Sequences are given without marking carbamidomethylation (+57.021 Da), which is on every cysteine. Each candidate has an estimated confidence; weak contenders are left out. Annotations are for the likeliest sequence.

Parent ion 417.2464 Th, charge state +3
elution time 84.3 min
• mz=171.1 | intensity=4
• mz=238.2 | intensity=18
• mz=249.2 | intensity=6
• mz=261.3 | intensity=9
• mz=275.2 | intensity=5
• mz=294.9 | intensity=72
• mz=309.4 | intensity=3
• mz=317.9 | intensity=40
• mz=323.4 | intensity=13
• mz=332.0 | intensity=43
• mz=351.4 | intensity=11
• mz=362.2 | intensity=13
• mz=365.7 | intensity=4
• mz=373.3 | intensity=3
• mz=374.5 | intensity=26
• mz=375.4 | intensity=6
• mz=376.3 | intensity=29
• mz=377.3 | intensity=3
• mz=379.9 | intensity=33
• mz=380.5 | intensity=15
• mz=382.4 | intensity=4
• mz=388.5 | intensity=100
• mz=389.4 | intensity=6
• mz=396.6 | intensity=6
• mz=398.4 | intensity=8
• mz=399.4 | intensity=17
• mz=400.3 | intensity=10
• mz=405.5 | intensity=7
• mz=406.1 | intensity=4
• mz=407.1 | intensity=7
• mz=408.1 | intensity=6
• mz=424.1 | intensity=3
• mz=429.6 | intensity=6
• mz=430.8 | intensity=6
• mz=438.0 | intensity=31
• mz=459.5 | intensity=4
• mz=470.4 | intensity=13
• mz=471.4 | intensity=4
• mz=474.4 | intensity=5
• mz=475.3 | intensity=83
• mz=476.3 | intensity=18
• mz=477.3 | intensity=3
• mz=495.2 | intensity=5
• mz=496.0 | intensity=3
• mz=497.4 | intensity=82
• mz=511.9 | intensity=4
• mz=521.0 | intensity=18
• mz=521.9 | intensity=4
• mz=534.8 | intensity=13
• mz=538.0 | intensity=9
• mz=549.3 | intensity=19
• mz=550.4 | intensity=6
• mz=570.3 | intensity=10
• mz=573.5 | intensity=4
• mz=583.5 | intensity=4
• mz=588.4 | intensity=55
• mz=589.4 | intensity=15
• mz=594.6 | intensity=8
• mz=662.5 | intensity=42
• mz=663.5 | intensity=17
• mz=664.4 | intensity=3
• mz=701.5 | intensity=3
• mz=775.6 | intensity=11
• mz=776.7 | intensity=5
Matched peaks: none
Hits: no peptide assigned
Observed mass: 1248.717 Da

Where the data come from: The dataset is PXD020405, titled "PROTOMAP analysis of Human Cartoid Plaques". The sample comes from Homo sapiens. Sample details: material: carotid atherosclerotic plaque tissue; clinical group: carotid atherosclerosis; method: SDS-PAGE in-gel tryptic digest, label-free LC-MS/MS; fraction: gel band 4. The sample was digested using trypsin. Fragmentation was carried out by CID. MS2 resolution: low (0.5 m/z tolerance).